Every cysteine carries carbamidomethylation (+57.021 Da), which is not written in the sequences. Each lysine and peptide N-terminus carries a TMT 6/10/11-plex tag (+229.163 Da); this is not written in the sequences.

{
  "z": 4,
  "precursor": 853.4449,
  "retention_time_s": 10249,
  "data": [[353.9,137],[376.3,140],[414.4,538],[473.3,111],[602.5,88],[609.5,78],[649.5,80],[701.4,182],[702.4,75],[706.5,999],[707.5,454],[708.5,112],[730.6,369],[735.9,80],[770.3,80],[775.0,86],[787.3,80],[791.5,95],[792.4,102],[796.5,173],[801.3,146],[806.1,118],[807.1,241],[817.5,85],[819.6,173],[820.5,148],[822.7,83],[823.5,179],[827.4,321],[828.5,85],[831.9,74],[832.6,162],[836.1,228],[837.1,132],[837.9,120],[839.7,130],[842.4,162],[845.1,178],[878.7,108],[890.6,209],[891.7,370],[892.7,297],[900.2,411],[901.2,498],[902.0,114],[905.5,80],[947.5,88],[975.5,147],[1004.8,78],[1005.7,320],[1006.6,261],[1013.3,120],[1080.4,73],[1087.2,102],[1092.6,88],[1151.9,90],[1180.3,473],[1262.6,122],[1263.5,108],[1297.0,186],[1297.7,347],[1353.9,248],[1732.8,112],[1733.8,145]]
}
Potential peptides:
1. TTGIVM(ox)D(-h2o)SGDGVTHTVPIYEGYALPHAILR, very weak, 15%
2. TTGIVM(ox)DSGDGVT(-h2o)HTVPIYEGYALPHAILR, very weak, 10%
3. TTGIVM(ox)DSGD(-h2o)GVTHTVPIYEGYALPHAILR, very weak, 5%
The peaks do not settle the modification site.
Peak identities for the first candidate:
y5 609.5
y6 706.5
y6²⁺ 353.9
y7 819.6
y8 890.6
y14²⁺ 807.1
y17²⁺ 975.5
y21³⁺ 775.0
b4 602.5
b5 701.4
b16²⁺ 900.2
b23²⁺ 1297.0
y10-H2O 1092.6
b2-H2O 414.4
b5 M+1 702.4
y6 M+1 707.5

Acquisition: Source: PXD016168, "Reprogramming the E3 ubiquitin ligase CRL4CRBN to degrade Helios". Source species: Homo sapiens. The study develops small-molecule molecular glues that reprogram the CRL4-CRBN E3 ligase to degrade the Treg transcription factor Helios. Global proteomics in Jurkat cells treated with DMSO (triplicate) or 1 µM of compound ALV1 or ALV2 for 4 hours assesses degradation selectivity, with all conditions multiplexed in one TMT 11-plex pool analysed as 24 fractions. The sample: run type: fraction series; strain: Jurkat; material: cells; health: T-cell acute lymphoblastic leukemia cell line; time: 4 hours; tmt channels: vehicle (DMSO) x3, ALV1 1 µM, ALV2 1 µM; fraction: 7. The protease used was trypsin. The instrument was Orbitrap Fusion Lumos, and the fragmentation method was CID. Fragments were measured at unit resolution, so match them within 0.5 m/z.